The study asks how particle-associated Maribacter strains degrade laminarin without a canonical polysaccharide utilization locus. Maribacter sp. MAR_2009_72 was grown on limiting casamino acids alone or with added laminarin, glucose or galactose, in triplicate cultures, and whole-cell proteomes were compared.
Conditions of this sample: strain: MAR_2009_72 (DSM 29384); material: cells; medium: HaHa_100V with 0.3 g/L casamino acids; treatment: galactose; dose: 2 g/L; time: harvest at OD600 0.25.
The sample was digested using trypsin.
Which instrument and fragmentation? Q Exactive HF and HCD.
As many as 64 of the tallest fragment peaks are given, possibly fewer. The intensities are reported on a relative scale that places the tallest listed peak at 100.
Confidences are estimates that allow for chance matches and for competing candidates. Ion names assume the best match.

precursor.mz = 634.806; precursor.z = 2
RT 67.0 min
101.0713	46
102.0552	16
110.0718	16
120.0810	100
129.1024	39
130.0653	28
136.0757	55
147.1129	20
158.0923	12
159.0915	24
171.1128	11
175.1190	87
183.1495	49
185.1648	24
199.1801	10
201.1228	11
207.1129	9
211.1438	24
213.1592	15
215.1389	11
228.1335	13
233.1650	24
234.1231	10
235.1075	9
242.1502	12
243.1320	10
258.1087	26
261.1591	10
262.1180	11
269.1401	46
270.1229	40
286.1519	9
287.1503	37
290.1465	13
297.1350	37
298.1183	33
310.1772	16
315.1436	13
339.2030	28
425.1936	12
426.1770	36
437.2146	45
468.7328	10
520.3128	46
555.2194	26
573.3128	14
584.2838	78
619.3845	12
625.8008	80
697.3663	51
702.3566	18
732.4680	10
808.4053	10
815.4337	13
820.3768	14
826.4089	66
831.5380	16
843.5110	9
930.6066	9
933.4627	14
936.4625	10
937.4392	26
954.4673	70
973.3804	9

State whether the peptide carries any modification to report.
The answer is no.

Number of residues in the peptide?
It contains 9 residues.

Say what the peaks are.
175.1190 y1 +R; 290.1465 y2 +D; 437.2146 y3 +F; 584.2838 y4 +F; 697.3663 y5 +L; 826.4089 y6 +E; 954.4673 y7 +Q; 315.1436 b2 +QW; 158.0923 y1-NH3; 808.4053 y6-H2O; 936.4625 y7-H2O; 937.4392 y7-NH3; 468.7328 y7-H2O²⁺; 297.1350 b2-H2O; 298.1183 b2-NH3; 425.1936 b3-H2O; 426.1770 b3-NH3; 555.2194 b4-NH3; 101.0713 a1; 287.1503 a2; 625.8008 parent-H2O²⁺; 215.1389 int. EL-CO; 233.1650 int. LF-CO; 243.1320 int. EL; 258.1087 int. QE; 261.1591 int. LF; 102.0552 E immonium; 120.0810 F immonium; 159.0915 W immonium

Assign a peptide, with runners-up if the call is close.
QWQELFFDR
Match probability: 99%